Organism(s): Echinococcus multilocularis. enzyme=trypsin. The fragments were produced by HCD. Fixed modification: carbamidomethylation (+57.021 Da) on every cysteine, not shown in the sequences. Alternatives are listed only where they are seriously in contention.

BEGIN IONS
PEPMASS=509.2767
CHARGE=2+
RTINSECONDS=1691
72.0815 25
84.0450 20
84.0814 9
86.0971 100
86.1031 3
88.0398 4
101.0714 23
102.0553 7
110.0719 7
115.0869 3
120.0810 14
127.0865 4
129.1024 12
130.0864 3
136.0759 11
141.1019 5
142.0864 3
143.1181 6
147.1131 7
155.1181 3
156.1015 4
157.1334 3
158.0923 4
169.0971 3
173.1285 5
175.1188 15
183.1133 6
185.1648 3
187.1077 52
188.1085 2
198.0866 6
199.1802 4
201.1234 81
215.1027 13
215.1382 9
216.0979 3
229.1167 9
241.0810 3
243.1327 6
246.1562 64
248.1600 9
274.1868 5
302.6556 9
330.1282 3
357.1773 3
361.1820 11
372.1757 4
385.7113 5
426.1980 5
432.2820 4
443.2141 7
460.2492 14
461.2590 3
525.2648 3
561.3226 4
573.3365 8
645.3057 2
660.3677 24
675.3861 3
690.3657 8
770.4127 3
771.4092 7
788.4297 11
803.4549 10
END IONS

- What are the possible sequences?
  DVLEEAITK
How sure: very likely
Lower-ranked matches: none found

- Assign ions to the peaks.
  Imm-L/I 86.0971; a2 187.1077; Imm-V 72.0815; Imm-E-18 84.0450; b2 215.1027; y1-18 129.1024; y7 803.4549; Imm-K-17 84.0814; y2 248.1600; y6 690.3657; internal-LEEA 443.2141; y1 147.1131; Imm-E 102.0553; y5 561.3226; a1 88.0398; internal-LEE 372.1757; y4 432.2820; y1-17 130.0864; internal-EEA 330.1282
Probable co-eluting peptide: DIQSIVDAR (2+), giving y1 175.1188; b2 229.1167; y2 246.1562; b3 357.1773; y3 361.1820; y4 460.2492; y5 573.3365; y6 660.3677; y7 788.4297